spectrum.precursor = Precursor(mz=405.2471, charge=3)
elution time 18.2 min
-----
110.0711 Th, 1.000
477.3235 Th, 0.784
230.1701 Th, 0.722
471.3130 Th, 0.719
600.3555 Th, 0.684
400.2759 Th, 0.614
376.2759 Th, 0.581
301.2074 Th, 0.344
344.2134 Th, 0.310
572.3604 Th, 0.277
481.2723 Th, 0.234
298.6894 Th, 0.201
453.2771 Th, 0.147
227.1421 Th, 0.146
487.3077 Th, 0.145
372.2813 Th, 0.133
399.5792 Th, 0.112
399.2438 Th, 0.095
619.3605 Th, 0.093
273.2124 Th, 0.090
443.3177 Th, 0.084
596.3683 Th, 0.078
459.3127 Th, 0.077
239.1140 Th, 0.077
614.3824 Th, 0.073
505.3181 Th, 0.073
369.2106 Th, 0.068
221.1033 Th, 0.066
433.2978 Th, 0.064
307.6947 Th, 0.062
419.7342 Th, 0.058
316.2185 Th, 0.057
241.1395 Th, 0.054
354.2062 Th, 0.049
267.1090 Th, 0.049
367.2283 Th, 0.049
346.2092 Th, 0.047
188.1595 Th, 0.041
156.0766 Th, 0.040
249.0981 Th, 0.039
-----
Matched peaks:
376.2759,y1 +K(tmt)
477.3235,y2 +T
614.3824,y3 +H
307.6947,y3²⁺
301.2074,b1 +(tmt)-A
400.2759,b2 +V
471.3130,b3 +A
600.3555,b4 +E
369.2106,b5²⁺ +H
419.7342,b6²⁺ +T
459.3127,y2-H2O
596.3683,y3-H2O
298.6894,y3-H2O²⁺
273.2124,a1
372.2813,a2
443.3177,a3
572.3604,a4
399.2438,precursor-H2O³⁺
221.1033,internal HT-H2O
239.1140,internal HT
249.0981,internal EH-H2O
267.1090,internal EH
110.0711,immonium H
230.1701,cleaved tag
399.5792,precursor-H2O³⁺ M+1
Sequence: (tmt)-AVAEHTK(tmt)
Confidence in the match: 99%
Precursor mass error: -3.1 ppm
Cleavages seen: 6 of 6
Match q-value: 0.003
Protein match: Prolyl endopeptidase-like (Prepl, Q8C167)
Position in protein: 661-667
Organism: Mus musculus
Measured neutral mass: 1212.719 Da
Cleavage: one end was not made by the enzyme

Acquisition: Organisms in this study: Homo sapiens and Mus musculus. The sample: method: TMT isobaric labelling, high pH reversed-phase fractionation, nanoLC-MS/MS DDA; fraction: fraction 10. The enzyme used for digestion was trypsin. The experiment used HCD for fragmentation.